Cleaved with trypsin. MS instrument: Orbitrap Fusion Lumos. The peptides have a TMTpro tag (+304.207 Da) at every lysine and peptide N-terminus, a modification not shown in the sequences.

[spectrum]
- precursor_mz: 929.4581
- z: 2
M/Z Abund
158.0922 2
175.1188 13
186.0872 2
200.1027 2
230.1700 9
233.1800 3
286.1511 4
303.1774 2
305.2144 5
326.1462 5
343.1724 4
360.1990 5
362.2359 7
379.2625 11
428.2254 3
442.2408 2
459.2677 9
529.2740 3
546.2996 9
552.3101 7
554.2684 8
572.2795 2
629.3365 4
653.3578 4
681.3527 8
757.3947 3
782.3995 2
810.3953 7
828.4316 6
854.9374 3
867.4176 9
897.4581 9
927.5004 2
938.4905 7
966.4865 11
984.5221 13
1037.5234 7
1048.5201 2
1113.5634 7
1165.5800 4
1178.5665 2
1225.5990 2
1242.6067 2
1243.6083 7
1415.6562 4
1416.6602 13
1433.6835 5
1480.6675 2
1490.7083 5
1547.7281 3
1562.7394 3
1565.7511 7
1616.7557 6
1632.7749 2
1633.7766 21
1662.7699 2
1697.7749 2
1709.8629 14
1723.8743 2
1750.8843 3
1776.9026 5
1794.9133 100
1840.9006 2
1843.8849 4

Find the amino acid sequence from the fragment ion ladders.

The precursor, m/z 929.4581 with charge state 2+, has neutral mass 1856.902 Da.

y ions in order from the C-terminus, measured from water plus a proton (19.018):
y1 175.1188: +156.1010 = R
y2 303.1774: +128.0586 = Q
y3 360.1990: +57.0216 = G
y4 459.2677: +99.0687 = V
y5 546.2996: +87.0319 = S
y 1048.5201: +502.2205 = an open gap
The whole peptide (MH+) lies 809.39 above the last y ion, matching an open gap

Reading the b ions from the N-terminus, with a proton (1.007) as the start:
b1 362.2359: +361.2286 = G with the terminal +304.21
b2 552.3101: +190.0742 = W(+3.99)
b3 681.3527: +129.0426 = E
b4 810.3953: +129.0426 = E
b5 867.4176: +57.0223 = G
b6 966.4865: +99.0689 = V
b7 1037.5234: +71.0369 = A
b8 1165.5800: +128.0566 = Q

Across the two ladders, b 1165.5800 to the complement of y 546.2996: 147.04 = M(+15.99)

This spectrum was matched to GW(kyn)EEGVAQM(ox)SVGQR, which has a computed mass of 1856.901 Da.

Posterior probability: 0.90
Fragment annotation:
* 158.0922 = y1-NH3
* 175.1188 = y1
* 286.1511 = y2-NH3
* 303.1774 = y2
* 305.2144 = intact tag
* 343.1724 = y3-NH3
* 360.1990 = y3
* 362.2359 = b1
* 442.2408 = y4-NH3
* 459.2677 = y4
* 529.2740 = y5-NH3
* 546.2996 = y5
* 552.3101 = b2
* 629.3365 = y6-CH4SO
* 653.3578 = a3
* 681.3527 = b3
* 757.3947 = y7-CH4SO
* 782.3995 = a4
* 810.3953 = b4
* 828.4316 = y8-CH4SO
* 867.4176 = b5
* 897.4581 = parent-CH4SO(2+)
* 927.5004 = y9-CH4SO
* 938.4905 = a6
* 966.4865 = b6
* 984.5221 = y10-CH4SO
* 1037.5234 = b7
* 1048.5201 = y10
* 1113.5634 = y11-CH4SO
* 1165.5800 = b8
* 1242.6067 = y12-CH4SO